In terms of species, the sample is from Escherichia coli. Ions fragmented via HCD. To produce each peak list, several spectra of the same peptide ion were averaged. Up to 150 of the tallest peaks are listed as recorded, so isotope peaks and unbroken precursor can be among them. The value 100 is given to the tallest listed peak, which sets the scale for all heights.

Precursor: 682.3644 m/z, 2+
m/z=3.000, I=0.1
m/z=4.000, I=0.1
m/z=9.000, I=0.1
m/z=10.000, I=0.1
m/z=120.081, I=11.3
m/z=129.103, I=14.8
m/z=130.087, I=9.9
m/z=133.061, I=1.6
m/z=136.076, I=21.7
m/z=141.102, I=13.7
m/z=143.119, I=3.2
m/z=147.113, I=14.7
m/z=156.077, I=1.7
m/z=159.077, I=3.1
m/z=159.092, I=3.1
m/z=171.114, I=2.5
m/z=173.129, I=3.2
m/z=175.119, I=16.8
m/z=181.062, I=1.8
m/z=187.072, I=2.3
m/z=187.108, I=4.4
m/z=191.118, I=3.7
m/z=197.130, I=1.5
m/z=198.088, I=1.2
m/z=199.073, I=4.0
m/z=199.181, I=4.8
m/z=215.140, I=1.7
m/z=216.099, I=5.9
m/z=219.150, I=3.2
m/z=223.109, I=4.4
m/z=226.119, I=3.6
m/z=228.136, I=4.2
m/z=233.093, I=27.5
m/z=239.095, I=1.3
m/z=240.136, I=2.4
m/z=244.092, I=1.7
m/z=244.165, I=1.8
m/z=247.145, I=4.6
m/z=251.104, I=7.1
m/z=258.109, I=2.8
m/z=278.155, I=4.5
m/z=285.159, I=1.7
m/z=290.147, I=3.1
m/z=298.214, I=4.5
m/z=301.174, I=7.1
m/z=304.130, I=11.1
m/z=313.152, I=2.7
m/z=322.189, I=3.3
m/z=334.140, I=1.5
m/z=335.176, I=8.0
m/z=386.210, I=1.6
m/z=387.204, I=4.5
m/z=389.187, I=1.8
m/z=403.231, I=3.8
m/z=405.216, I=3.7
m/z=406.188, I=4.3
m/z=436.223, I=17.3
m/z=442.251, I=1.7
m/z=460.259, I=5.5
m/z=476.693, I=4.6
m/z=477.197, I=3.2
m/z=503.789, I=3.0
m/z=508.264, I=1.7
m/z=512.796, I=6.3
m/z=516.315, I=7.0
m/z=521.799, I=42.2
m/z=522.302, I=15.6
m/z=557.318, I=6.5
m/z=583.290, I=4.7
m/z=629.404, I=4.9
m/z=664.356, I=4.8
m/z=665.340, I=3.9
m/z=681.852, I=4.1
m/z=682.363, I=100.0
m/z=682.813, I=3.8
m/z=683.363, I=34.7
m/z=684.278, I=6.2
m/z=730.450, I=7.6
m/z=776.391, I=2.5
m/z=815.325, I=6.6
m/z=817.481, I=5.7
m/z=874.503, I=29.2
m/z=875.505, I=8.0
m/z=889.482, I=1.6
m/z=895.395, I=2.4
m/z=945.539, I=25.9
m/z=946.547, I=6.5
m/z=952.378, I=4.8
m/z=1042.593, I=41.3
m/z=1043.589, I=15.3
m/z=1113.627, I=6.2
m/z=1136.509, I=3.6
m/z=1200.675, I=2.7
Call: YSAPAGSTILIDR 99%
Chemical formula: C60H98N16O20
Theoretical neutral mass: 1362.7143 Da
Matched intensity: 61%
Protein: Inducible lysine decarboxylase (cadA, P0A9H3)
Position in protein: 230-242
Protein's organism: Escherichia coli
Fragment annotation: imm. Y at 136.076; SA internal at 159.077; y1 at 175.119; TI-H2O internal at 197.130; AGS-H2O internal at 198.088; TI internal at 215.140; AGS internal at 216.099; a2 at 223.109; PAG internal at 226.119; b2-H2O at 233.093; APA internal at 240.136; b2 at 251.104; y2 at 290.147; b3-H2O at 304.130; PAGS internal at 313.152; y3 at 403.231; y10-H2O(2+) at 512.796; y4 at 516.315; y10(2+) at 521.799; y10(2+) iso1 at 522.302; y11(2+) at 557.318; y5 at 629.404; precursor(2+) at 682.363; y6 at 730.450; y7 at 817.481; y8 at 874.503; y8 iso1 at 875.505; y9 at 945.539; y9 iso1 at 946.547; y10 at 1042.593; y10 iso1 at 1043.589; y11 at 1113.627